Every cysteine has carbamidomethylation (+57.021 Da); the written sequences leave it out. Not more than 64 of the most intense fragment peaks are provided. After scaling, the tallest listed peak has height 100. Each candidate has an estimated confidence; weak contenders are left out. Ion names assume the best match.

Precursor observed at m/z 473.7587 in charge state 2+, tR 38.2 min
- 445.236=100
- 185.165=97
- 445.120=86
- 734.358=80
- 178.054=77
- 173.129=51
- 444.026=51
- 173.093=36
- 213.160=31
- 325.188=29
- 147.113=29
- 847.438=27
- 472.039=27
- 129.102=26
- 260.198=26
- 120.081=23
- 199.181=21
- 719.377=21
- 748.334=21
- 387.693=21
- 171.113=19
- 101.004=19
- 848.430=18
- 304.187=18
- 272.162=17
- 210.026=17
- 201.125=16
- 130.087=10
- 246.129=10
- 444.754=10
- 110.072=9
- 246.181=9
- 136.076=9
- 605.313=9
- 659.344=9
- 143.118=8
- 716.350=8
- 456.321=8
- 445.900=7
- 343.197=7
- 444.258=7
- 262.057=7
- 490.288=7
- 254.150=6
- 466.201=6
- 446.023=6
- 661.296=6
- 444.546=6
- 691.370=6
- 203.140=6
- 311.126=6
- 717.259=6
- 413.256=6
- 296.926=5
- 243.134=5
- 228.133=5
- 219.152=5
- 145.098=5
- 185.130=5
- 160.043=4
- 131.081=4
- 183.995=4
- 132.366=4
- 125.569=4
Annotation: y1 = 147.113; y2 = 260.198; y4 = 490.288; y5 = 605.313; y6 = 734.358; y7 = 847.438; b2 = 213.160; y1-H2O = 129.102; y1-NH3 = 130.087; y6-H2O = 716.350; a2 = 185.165
Best hit: VIEDTELK (prob. 99%)
Share of listed intensity explained: 28% | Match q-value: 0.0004 | From protein: Adenylyl cyclase-associated protein 1 (CAP1, Q01518) | Precursor neutral mass: 945.503 Da | Residues whose order the peaks leave open: T5-E6

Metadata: Sample origin: Homo sapiens. The protease here was trypsin. The peptide ions were fragmented by HCD; the mass spectrometer was Q Exactive.